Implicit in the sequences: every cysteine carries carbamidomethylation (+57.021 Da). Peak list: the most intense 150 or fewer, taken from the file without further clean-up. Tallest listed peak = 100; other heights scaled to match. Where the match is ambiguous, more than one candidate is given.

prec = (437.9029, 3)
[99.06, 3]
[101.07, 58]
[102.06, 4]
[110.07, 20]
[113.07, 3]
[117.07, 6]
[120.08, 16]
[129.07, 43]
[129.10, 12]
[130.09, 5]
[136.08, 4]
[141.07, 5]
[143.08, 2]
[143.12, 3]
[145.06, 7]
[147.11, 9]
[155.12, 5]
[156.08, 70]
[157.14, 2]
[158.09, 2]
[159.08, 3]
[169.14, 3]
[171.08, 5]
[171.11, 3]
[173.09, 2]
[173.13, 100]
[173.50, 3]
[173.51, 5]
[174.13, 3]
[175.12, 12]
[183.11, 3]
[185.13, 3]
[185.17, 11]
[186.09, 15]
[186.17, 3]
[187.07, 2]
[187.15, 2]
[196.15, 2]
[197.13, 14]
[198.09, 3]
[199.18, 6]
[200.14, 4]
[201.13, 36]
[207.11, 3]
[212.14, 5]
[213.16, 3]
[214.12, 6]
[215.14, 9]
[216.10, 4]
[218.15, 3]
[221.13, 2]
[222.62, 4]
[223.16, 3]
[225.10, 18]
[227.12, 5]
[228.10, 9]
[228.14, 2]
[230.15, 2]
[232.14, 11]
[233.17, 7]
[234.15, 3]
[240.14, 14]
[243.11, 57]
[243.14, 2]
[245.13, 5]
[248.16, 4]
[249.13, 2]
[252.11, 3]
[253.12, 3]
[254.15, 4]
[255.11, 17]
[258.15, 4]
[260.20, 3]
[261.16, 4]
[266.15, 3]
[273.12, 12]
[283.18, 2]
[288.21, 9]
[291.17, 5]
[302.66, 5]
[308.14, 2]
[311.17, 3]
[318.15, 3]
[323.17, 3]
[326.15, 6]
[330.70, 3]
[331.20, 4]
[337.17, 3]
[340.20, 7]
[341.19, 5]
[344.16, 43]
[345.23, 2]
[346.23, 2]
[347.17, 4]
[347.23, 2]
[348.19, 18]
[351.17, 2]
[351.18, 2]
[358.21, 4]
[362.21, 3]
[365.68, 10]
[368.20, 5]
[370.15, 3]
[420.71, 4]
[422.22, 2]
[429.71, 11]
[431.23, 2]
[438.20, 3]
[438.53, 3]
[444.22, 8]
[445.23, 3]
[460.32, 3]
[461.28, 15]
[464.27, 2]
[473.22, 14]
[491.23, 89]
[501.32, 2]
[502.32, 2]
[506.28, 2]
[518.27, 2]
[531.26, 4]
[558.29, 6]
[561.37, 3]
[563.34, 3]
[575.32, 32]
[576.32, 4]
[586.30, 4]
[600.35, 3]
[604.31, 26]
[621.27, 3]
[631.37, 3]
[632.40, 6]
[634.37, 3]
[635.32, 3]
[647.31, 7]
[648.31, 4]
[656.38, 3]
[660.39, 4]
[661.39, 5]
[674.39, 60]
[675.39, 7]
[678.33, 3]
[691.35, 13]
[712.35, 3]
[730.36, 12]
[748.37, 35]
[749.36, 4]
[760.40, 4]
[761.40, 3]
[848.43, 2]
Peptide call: LVNHVAFSPDGR (0.90)
Elemental formula: C58H90N18O17; Error: +10.5 ppm; Explained intensity: 8%; Bonds covered: 9 of 11; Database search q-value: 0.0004; Protein's organism: Saccharomyces cerevisiae
Annotated peaks: 110.07 -> immonium H | 120.08 -> immonium F | 158.09 -> y1-NH3 | 175.12 -> y1 | 185.17 -> a2 | 186.17 -> a2 M+1 | 213.16 -> b2 | 222.62 -> y4 2+ | 232.14 -> y2 | 347.17 -> y3 | 444.22 -> y4 | 445.23 -> y4 M+1 | 464.27 -> b4 | 531.26 -> y5 | 563.34 -> b5 | 634.37 -> b6 | 678.33 -> y6 | 848.43 -> y8

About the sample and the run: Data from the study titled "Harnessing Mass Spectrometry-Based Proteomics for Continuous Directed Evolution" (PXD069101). Species of origin: Saccharomyces cerevisiae. Yeast OrthoRep populations carrying the Arabidopsis methionine synthases AtMS1 or AtMS2 were continuously evolved under rising selenomethionine in methionine-free medium. Label-free untargeted proteomics compared evolved with unevolved (starter) populations of each enzyme to assess target enzyme abundance and host methionine metabolic adaptation. The sample: method: nano C18 LC, Orbitrap Fusion DDA, label-free. The proteins had been digested by trypsin. The experiment used HCD for fragmentation.